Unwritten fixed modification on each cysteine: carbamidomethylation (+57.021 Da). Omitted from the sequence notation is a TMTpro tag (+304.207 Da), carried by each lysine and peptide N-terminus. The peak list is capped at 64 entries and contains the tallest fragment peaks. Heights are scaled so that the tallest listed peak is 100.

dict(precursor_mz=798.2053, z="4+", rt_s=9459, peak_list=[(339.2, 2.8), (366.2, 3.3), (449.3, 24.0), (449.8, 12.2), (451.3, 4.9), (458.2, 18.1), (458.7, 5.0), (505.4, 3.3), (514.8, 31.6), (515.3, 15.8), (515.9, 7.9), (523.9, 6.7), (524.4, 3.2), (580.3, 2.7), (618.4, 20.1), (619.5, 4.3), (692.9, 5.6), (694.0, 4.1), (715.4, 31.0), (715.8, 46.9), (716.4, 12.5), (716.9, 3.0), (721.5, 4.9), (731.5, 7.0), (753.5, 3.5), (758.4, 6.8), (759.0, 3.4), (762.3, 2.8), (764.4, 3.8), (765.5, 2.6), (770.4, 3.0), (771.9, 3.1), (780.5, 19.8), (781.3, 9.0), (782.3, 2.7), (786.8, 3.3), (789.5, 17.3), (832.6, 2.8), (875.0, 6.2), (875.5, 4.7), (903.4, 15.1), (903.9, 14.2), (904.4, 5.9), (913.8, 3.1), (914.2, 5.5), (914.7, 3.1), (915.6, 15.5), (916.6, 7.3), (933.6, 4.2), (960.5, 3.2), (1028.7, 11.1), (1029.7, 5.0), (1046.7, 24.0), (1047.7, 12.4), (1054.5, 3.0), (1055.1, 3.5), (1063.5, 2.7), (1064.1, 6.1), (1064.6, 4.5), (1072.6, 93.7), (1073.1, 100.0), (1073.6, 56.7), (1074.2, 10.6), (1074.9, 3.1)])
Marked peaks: 451.3 -> y1, 505.4 -> b2, 515.3 -> y6++, 618.4 -> b3, 619.5 -> b3 isotope, 715.8 -> y16+++, 731.5 -> b4, 832.6 -> b5, 875.0 -> y12++, 903.4 -> y13++, 915.6 -> b6-H2O, 916.6 -> b6-H2O isotope, 933.6 -> b6, 1028.7 -> b7-H2O, 1046.7 -> b7, 1047.7 -> b7 isotope, 1072.6 -> y16++
ID: SLLLTTIPQIGSTEWSETLHNLK
Confidence: firm, 99%
Modifications: only the fixed ones
Molecular formula: C132[13C]14H239N31[15N]4O43
Precursor error: -0.7 ppm
Cleavages seen: 10 of 22
Measured neutral mass: 3188.792 Da

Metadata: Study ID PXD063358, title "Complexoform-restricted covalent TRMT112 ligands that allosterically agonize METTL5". The sample derives from Homo sapiens. Sample details: strain: Ramos; material: cells; extract: streptavidin enrichment of probe-labelled proteins (protein-directed ABPP); method: TMT multiplex, MS3, Orbitrap; multiplexed conditions: DMSO or competitors FWG-1A, FWG-1B, FWG-2A, FWG-2B (50 µM, 3 h) followed by alkyne probes FWG-3A, FWG-3B, FWG-4A, FWG-4B (10 µM, 1 h); fraction: 01. Protein cleavage by trypsin. Ions fragmented via CID. Fragment m/z values are accurate only to about 0.5.